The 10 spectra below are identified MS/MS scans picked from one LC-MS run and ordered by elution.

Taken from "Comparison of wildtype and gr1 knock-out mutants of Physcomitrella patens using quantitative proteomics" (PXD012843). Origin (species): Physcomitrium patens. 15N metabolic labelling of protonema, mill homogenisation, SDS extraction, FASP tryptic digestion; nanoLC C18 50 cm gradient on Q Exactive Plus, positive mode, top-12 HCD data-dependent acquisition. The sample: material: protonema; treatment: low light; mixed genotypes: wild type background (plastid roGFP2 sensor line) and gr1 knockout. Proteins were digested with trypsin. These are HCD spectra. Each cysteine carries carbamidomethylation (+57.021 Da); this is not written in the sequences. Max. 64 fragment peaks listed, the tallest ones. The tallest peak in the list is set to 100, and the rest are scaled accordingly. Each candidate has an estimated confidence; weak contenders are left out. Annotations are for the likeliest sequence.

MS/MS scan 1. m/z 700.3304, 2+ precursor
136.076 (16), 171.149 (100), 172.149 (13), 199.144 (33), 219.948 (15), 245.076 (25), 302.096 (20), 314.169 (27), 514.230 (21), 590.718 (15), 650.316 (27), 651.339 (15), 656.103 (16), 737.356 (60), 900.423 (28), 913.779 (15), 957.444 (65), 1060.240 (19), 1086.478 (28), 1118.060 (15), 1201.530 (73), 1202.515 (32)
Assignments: 650.316 -> y6 | 737.356 -> y7 +S | 900.423 -> y8 +Y | 957.444 -> y9 +G | 1086.478 -> y10 +E | 1201.530 -> y11 +D | 199.144 -> b2 +VV | 314.169 -> b3 +D | 171.149 -> a2 | 245.076 -> int. DE | 302.096 -> int. DEG | 136.076 -> immonium Y
Best hit: VVDEGYSPSYGAR
Conf.: firm
Modified residues: none
Chemical formula: C61H90N16O22
Monoisotopic mass: 1398.6416 Da
Matched intensity: 74%
Bond coverage: 6 of 12

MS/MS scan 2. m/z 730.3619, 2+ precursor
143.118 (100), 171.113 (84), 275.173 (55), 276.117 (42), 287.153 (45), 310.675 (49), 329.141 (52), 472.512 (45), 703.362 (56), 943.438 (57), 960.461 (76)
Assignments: 275.173 -> y3 +AGK | 703.362 -> y7 | 960.461 -> y9 +QE | 171.113 -> b2 +AV | 943.438 -> y9-NH3 | 143.118 -> a2
Best hit: AVDNVQEGLEEAGK picked at isotope +1
Conf.: good
Modified residues: none
Chemical formula: C60H99N17O25
Monoisotopic mass: 1457.6998 Da
Matched intensity: 65%
Bond coverage: 4 of 13
Protein's organism: Physcomitrium patens

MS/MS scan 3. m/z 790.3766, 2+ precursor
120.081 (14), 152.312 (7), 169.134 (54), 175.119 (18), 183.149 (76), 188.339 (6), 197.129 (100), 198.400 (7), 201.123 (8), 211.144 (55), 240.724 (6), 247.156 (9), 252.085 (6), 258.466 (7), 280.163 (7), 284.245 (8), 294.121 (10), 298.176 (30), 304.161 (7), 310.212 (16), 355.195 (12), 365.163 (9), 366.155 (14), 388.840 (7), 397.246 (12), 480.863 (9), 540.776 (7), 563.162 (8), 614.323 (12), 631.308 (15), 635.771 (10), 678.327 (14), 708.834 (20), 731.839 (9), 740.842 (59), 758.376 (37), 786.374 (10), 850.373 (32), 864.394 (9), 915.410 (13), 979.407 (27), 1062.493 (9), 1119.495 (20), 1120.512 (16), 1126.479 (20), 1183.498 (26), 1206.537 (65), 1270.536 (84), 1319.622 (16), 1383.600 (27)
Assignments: 175.119 -> y1 +R | 304.161 -> y2 +E | 678.327 -> y5 +NM[+15.9949]I | 850.373 -> y7 +GD | 979.407 -> y8 +E | 1126.479 -> y9 +F | 1183.498 -> y10 +G | 1270.536 -> y11 +S | 635.771 -> y11²⁺ | 1383.600 -> y12 +I | 740.842 -> y13²⁺ +P | 197.129 -> b2 +VP | 310.212 -> b3 +I | 397.246 -> b4 +S | 614.323 -> y5-CH4SO | 786.374 -> y7-CH4SO | 915.410 -> y8-CH4SO | 1206.537 -> y11-CH4SO | 1319.622 -> y12-CH4SO | 731.839 -> y13-H2O²⁺ | 169.134 -> a2 | 758.376 -> p-CH4SO²⁺ | 183.149 -> int. PI-CO | 201.123 -> int. IS | 211.144 -> int. PI | 280.163 -> int. PIS-H2O | 298.176 -> int. PIS | 355.195 -> int. PISG | 631.308 -> int. PISGFE | 120.081 -> immonium F
Best hit: VPISGFEGDNM[+15.9949]IER
Conf.: firm
Modified residues: oxidation on M11
Chemical formula: C67H106N18O24S
Monoisotopic mass: 1578.7348 Da
Matched intensity: 82%
Bond coverage: 10 of 13

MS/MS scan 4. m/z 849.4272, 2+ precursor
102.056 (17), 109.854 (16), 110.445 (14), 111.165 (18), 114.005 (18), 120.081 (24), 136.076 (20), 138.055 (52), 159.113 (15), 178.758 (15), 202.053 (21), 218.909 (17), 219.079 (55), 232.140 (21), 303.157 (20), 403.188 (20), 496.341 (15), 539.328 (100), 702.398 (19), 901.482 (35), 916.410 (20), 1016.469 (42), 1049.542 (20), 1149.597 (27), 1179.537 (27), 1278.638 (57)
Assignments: 232.140 -> y2 +GR | 539.328 -> y5 +PPL | 702.398 -> y6 +Y | 901.482 -> y8 +AQ | 1149.597 -> y10 +TF | 1278.638 -> y11 +E | 219.079 -> b2 +AM[+15.9949] | 102.056 -> immonium E | 120.081 -> immonium F | 136.076 -> immonium Y
Best hit: AM[+15.9949]TVETFAQYPPLGR picked at isotope +1
Conf.: firm
Modified residues: oxidation on M2
Chemical formula: C76H117N19O23S
Monoisotopic mass: 1695.8290 Da
Matched intensity: 52%
Bond coverage: 7 of 14
Protein's organism: Physcomitrium patens

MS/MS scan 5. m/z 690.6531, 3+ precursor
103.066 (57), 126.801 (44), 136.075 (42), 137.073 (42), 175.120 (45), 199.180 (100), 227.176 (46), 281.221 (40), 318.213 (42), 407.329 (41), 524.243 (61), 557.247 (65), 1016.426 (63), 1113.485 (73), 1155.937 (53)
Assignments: 175.120 -> y1 +R | 524.243 -> y4 +YAD | 1016.426 -> y8 | 1113.485 -> y9 +P | 557.247 -> y9²⁺ | 227.176 -> b2 +II | 199.180 -> a2 | 136.075 -> immonium Y
Best hit: IIEGDAEDLPFETDYADR picked at isotope +1
Conf.: good
Modified residues: none
Chemical formula: C90H133N21O35
Monoisotopic mass: 2067.9273 Da
Matched intensity: 61%
Bond coverage: 5 of 17
Protein's organism: Physcomitrium patens

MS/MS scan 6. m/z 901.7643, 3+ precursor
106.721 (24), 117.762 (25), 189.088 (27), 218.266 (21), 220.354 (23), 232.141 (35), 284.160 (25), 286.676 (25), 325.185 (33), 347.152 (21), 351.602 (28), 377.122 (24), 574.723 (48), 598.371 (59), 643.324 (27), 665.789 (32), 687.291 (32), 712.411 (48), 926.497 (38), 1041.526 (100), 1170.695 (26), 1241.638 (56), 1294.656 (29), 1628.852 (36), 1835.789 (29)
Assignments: 232.141 -> y2 +GR | 598.371 -> y6 | 712.411 -> y7 +N | 926.497 -> y9 +DV | 1041.526 -> y10 +D | 1241.638 -> y12 +SL | 574.723 -> b11²⁺ | 189.088 -> a2
Best hit: SEDSGKDDADQVTLSLDDVNPVGLGR picked at isotope +1
Conf.: good
Modified residues: none
Chemical formula: C110H180N32O47
Monoisotopic mass: 2701.2679 Da
Matched intensity: 47%
Bond coverage: 7 of 25
Protein's organism: Physcomitrium patens

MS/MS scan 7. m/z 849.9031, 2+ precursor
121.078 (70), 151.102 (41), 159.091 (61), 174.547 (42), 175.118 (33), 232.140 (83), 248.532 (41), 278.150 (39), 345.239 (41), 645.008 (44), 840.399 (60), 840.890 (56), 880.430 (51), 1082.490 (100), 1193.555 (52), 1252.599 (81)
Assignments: 175.118 -> y1 +R | 232.140 -> y2 +G | 880.430 -> y7 | 1082.490 -> y9 +DS | 1252.599 -> y11 +GI | 840.399 -> p-H2O²⁺ | 840.890 -> p-NH3²⁺ | 159.091 -> immonium W
Best hit: QGLM[+15.9949]GIDSALYWDGR picked at isotope +1
Conf.: good
Modified residues: oxidation on M4
Chemical formula: C74H112N20O24S
Monoisotopic mass: 1696.7879 Da
Matched intensity: 59%
Bond coverage: 5 of 14
Protein's organism: Physcomitrium patens

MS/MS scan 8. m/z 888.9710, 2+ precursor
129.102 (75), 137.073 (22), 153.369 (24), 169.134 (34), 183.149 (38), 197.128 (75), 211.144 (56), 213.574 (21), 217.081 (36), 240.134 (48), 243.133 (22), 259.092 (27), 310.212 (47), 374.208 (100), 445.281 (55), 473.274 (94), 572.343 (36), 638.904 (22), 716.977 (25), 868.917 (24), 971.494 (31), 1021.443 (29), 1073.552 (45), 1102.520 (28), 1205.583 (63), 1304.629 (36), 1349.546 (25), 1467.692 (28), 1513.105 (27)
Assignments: 1205.583 -> y11 | 197.128 -> b2 +VP | 310.212 -> b3 +L | 473.274 -> b4 +Y | 572.343 -> b5 +V | 1073.552 -> b10 | 217.081 -> y2-H2O | 169.134 -> a2 | 445.281 -> a4 | 374.208 -> int. PLY
Best hit: VPLYVGSVEEVEKLES
Conf.: good
Modified residues: none
Chemical formula: C80H129N17O28
Monoisotopic mass: 1775.9193 Da
Matched intensity: 49%
Bond coverage: 5 of 15
Protein's organism: Physcomitrium patens

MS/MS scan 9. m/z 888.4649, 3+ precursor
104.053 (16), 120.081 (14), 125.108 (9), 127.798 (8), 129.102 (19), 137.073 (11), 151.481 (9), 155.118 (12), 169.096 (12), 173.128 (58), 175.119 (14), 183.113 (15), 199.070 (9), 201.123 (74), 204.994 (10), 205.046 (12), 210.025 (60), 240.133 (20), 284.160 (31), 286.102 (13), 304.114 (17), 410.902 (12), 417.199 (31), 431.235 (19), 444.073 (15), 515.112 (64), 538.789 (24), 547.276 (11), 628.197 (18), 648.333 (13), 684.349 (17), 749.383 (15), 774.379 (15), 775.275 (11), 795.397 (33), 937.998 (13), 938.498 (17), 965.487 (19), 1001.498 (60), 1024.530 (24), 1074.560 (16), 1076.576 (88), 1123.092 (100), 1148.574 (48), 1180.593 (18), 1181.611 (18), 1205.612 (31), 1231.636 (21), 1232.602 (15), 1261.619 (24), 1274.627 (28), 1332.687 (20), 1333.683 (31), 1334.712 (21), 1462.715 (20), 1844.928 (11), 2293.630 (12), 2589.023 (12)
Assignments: 175.119 -> y1 +R | 547.276 -> y5 | 648.333 -> y6 +T | 795.397 -> y7 +F | 1076.576 -> y10 +PAI | 538.789 -> y10²⁺ | 1205.612 -> y11 +E | 937.998 -> y17²⁺ | 1074.560 -> y20²⁺ +TTA | 1123.092 -> y21²⁺ +P | 1180.593 -> y22²⁺ +D | 1274.627 -> y24²⁺ +ST | 201.123 -> b2 +LS | 417.199 -> b4 +TD | 183.113 -> b2-H2O | 284.160 -> b3-H2O | 1181.611 -> b12-H2O | 173.128 -> a2 | 169.096 -> int. PA | 286.102 -> int. STD-H2O | 304.114 -> int. STD | 120.081 -> immonium F | 938.498 -> y17²⁺ 13C
Best hit: LSTDPTTAAELVEKEPAIFTGSEVR picked at isotope +2
Conf.: firm
Modified residues: none
Chemical formula: C116H189N29O42
Monoisotopic mass: 2660.3545 Da
Matched intensity: 49%
Bond coverage: 12 of 24
Protein's organism: Physcomitrium patens

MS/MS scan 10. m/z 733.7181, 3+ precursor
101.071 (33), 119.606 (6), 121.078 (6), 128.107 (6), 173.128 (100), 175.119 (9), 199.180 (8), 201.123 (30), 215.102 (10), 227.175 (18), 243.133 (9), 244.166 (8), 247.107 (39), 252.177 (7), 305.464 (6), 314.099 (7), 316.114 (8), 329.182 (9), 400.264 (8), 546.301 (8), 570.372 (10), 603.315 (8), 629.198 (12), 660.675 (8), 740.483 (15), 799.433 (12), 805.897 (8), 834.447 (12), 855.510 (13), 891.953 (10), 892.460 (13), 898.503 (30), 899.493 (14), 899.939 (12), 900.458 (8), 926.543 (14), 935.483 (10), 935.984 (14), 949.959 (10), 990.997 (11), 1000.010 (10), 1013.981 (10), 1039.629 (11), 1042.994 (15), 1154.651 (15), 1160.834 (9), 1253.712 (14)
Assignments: 244.166 -> y2 +PK | 400.264 -> y3 +R | 570.372 -> y5 +GL | 740.483 -> y7 +GL | 855.510 -> y8 +D | 926.543 -> y9 +A | 1039.629 -> y10 +L | 1154.651 -> y11 +D | 1253.712 -> y12 +V | 834.447 -> y16²⁺ | 891.953 -> y17²⁺ +D | 935.483 -> y18²⁺ +S | 201.123 -> b2 +SI | 329.182 -> b3 +Q | 990.997 -> y19-NH3²⁺ | 173.128 -> a2 | 215.102 -> int. DV | 316.114 -> int. DAE | 101.071 -> immonium Q | 892.460 -> y17²⁺ 13C | 935.984 -> y18²⁺ 13C
Best hit: SIQSDAEDVVDLADGLGLRPK picked at isotope +1
Conf.: firm
Modified residues: none
Chemical formula: C93H156N26O35
Monoisotopic mass: 2197.1226 Da
Matched intensity: 56%
Bond coverage: 13 of 20
Protein's organism: Physcomitrium patens